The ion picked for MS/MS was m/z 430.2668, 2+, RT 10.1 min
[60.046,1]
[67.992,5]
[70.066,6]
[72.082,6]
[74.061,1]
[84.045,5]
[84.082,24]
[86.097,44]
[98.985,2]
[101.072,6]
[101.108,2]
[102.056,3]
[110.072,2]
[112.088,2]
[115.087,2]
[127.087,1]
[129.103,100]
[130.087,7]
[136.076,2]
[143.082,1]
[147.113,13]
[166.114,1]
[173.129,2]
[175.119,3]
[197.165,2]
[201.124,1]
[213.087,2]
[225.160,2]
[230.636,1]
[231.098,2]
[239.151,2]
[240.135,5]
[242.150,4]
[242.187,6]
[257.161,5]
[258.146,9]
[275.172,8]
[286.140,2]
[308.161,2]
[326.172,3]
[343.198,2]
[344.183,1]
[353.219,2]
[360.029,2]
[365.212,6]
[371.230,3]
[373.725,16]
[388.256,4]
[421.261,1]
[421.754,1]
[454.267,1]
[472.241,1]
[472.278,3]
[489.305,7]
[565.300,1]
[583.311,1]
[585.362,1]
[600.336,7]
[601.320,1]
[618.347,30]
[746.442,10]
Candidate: LKETIQK - 99%
Chemical formula: C38H70N10O12 | Precursor error: +1.8 ppm | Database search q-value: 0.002 | Measured neutral mass: 858.519 Da
Peak identities: 74.06 T immonium; 84.05 E-H2O immonium; 84.08 K-NH3 immonium; 86.10 L/I immonium; 101.07 Q immonium; 101.11 K immonium; 102.06 E immonium; 129.10 y1-H2O; 130.09 y1-NH3; 147.11 y1; 213.09 internal ET-H2O; 225.16 b2-NH3; 231.10 internal ET; 242.15 internal IQ; 242.19 b2; 257.16 y2-H2O; 258.15 y2-NH3; 275.17 y2; 326.17 internal ETI-H2O; 343.20 internal TIQ; 344.18 internal ETI; 353.22 b3-H2O; 365.21 y6-NH3++; 371.23 b3; 373.73 y6++; 388.26 y3; 421.26 parent-H2O++; 421.75 parent-NH3++; 454.27 b4-H2O; 472.24 internal ETIQ; 472.28 b4; 489.31 y4; 585.36 b5; 600.34 y5-H2O; 601.32 y5-NH3; 618.35 y5; 746.44 y6

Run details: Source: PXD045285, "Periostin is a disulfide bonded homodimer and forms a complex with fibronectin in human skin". The sample is from Homo sapiens. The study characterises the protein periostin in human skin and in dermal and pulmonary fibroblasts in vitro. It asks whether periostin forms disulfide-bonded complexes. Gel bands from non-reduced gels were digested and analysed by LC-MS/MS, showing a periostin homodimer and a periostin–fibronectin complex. Conditions of this sample: material: skin; fraction: upper gel band. Protease used: trypsin. Which instrument and fragmentation? Orbitrap Eclipse and HCD.